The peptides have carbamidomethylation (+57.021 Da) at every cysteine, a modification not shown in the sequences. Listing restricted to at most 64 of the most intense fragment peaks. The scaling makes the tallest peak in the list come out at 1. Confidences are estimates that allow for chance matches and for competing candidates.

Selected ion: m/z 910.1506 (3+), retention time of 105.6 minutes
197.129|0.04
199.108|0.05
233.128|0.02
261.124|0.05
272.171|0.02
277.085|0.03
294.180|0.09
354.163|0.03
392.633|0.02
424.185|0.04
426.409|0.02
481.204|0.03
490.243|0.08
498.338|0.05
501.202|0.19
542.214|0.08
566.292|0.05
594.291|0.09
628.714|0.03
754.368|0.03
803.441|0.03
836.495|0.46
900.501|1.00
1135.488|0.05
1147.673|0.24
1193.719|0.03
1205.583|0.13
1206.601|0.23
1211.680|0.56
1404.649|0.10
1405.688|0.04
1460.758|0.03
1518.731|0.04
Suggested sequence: GLPYYPGGNTDIVGLPTIPSLLAM[Oxidation]PR
Match probability: 0.90
Modified residues: oxidation on M24 | Calculated mass: 2727.4306 Da | Error: -0.2 ppm | Matched intensity: 62% | Backbone bonds with an ion: 6 of 25 | Protein: Uncharacterized protein (SMACR_00809, A0A8S8ZZ11) | Position in protein: 85-110 | Order not shown by the fragments: G1-Y5, P6-L15, P16-I18, S20-L22, A23-M24, P25-R26
Annotated peaks:
199.108	PT internal
233.128	PY-CO internal
261.124	PY internal
272.171	y2
424.185	PYY internal
481.204	YYPG internal
490.243	y4
566.292	a5
594.291	b5
803.441	y7
836.495	y8-CH4SO
900.501	y8
1211.680	y11

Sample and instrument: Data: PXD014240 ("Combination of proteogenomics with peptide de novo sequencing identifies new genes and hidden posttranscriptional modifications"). The sample was obtained from Sordaria macrospora. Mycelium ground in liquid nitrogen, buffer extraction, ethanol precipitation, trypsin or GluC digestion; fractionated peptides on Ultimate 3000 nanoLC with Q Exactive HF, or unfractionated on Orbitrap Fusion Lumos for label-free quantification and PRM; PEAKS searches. Conditions of this sample: strain: R19027 (wild type); genotype: wild type; genome: PRJNA391581; material: mycelium; time: 7 days; medium: BMM liquid medium; method: trypsin digestion, pH 8. The digest was prepared with trypsin.